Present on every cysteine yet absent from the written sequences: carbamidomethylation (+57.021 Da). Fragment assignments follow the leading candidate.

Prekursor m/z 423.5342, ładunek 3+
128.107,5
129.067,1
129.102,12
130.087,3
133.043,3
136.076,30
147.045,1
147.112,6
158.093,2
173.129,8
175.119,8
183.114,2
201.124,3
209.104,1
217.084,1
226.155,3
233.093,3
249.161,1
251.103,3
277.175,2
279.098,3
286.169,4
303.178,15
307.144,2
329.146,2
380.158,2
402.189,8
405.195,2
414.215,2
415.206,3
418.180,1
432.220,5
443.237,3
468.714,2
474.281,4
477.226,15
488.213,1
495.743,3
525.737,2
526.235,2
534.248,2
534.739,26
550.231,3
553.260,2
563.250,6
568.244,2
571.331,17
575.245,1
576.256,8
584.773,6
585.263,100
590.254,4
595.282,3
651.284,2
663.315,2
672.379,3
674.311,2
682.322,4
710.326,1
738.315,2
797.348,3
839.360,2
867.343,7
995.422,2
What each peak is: y9++ at 585.263, imm(Y) at 136.076, y8++ at 534.739, y2 at 303.178, y7++ at 477.226, y1 at 175.119, a2 at 173.129, y9-H2O++ at 576.256, y3 at 432.220, y5 at 682.322, y6 at 797.348, y4 at 595.282, int. SY at 251.103, b2 at 201.124, int. SY-H2O at 233.093, b6 at 674.311, y8-H2O++ iso1 at 526.235, y1-NH3 at 158.093, y8-H2O++ at 525.737, y3-H2O at 414.215, b6-NH3++ at 329.146, y7-NH3++ at 468.714, b2-H2O at 183.114, int. TN[+0.9840] at 217.084, int. TN[+0.9840]RD at 488.213
Ranked matches:
  VTN[+0.9840]RDSYEQR (confidence 0.99)
Modifications: deamidation on N3; Formula: C51H81N17O21; Theoretical neutral mass: 1267.5793 Da; Cleavages seen: 9 of 9; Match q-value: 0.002; From protein: Fucose binding lectin (B5AXH0); Residues: 232-241; Species: Dicentrarchus labrax; Order taken from the database: none

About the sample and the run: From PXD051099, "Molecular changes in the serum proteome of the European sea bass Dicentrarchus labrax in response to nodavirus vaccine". The sample analysed here came from Dicentrarchus labrax. Sample details: material: blood serum. Digested with trypsin. Instrument used: Orbitrap Exploris 480.